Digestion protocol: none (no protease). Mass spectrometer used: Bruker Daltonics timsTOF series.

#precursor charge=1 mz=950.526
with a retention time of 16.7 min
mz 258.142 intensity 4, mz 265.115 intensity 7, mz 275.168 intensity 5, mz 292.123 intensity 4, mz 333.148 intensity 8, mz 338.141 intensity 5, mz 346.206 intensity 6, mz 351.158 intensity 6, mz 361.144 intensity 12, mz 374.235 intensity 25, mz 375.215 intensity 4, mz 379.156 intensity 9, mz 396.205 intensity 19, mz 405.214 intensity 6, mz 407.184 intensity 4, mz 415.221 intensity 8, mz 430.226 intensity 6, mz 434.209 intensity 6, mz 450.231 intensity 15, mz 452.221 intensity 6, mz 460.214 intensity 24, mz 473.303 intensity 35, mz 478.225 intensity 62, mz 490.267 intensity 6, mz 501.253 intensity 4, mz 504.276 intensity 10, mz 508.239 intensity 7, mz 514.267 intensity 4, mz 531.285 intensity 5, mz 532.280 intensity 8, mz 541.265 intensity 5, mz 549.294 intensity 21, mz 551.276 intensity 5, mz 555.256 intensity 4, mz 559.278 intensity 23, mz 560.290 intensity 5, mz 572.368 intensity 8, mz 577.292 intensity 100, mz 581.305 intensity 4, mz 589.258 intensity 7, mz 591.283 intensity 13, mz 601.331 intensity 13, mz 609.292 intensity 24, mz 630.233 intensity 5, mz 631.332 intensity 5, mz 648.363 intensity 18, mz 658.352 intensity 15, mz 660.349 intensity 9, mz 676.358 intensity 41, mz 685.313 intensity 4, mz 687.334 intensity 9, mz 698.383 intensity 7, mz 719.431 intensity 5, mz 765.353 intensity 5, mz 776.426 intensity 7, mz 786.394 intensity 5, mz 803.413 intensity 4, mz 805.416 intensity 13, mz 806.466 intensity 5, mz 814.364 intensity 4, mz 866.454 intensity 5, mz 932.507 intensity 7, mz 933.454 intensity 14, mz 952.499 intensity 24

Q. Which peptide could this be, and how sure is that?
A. SGSFVVVQK
Confidence: very high

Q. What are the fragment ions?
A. [(275.168, "y2"), (292.123, "int GSF"), (346.206, "int FVV"), (351.158, "a4"), (361.144, "b4-H2O"), (374.235, "y3"), (379.156, "b4"), (450.231, "a5"), (460.214, "b5-H2O"), (473.303, "y4"), (478.225, "b5"), (549.294, "a6"), (559.278, "b6-H2O"), (560.290, "b6-H2O isotope"), (572.368, "y5"), (577.292, "b6"), (648.363, "a7"), (658.352, "b7-H2O"), (676.358, "b7"), (719.431, "y6"), (806.466, "y7"), (932.507, "precursor-H2O")]